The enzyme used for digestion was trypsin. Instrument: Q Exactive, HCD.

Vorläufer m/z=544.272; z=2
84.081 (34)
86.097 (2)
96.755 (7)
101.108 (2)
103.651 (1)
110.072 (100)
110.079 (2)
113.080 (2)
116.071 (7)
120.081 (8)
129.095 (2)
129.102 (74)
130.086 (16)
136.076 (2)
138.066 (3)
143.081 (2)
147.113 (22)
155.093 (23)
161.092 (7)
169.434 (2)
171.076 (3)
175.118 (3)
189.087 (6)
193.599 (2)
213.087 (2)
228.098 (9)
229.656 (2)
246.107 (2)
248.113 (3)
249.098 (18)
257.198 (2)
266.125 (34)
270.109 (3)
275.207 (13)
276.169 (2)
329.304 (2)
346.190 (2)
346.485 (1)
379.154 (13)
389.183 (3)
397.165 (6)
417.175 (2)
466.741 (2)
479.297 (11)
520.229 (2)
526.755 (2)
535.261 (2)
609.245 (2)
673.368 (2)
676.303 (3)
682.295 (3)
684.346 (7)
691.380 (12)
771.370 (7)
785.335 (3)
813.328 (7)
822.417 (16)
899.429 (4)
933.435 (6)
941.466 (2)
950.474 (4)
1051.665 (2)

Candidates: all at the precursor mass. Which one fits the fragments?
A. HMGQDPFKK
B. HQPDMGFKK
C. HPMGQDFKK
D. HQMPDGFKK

It is D, HQMPDGFKK.

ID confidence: 0.99
Explained peaks:
84.08	imm. K-NH3
101.11	imm. K
110.07	imm. H
120.08	imm. F
129.10	y1-H2O
130.09	y1-NH3
147.11	y1
213.09	int. PD
248.11	b2-H2O
249.10	b2-NH3
257.20	y2-H2O
266.13	b2
270.11	int. PDG
275.21	y2
276.17	int. FK
346.19	y6²⁺
379.15	b3-H2O
397.17	b3
417.18	int. PDGF
466.74	y8-H2O²⁺
479.30	y4
535.26	precursor-H2O²⁺
609.25	b5
673.37	y6-H2O
691.38	y6
785.34	a7
813.33	b7
822.42	y7
950.47	y8